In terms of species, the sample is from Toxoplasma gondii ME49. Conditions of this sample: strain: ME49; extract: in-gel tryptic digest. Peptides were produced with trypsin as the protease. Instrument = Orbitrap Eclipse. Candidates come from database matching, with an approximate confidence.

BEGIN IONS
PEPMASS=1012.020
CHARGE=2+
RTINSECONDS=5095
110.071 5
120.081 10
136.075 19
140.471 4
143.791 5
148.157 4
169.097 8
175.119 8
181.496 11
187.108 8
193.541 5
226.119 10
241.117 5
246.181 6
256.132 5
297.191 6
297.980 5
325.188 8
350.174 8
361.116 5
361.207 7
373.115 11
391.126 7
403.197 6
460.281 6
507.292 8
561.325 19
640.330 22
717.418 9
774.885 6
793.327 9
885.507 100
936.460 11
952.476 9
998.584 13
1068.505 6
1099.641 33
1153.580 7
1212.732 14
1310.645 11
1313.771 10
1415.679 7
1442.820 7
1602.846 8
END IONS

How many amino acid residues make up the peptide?
19 residues in total.

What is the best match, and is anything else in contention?
SVYAC[+57.0215]ETITIPAGVTVDVK
Certainty: 90%

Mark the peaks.
Imm-Y (136.08) | b2-H2O+ (169.10) | b2+ (187.11) | int PAG (226.12) | y2+ (246.18) | int PAGV (325.19) | b3+ (350.17) | y3+ (361.21) | int C[+57.0215]ET (391.13) | b4-H2O+ (403.20) | y4+ (460.28) | y5+ (561.33) | y7+ (717.42) | b7-H2O+ (793.33) | y9+ (885.51) | y10+ (998.58) | y11+ (1099.64) | y12+ (1212.73) | y13+ (1313.77) | y14+ (1442.82) | y15+ (1602.85)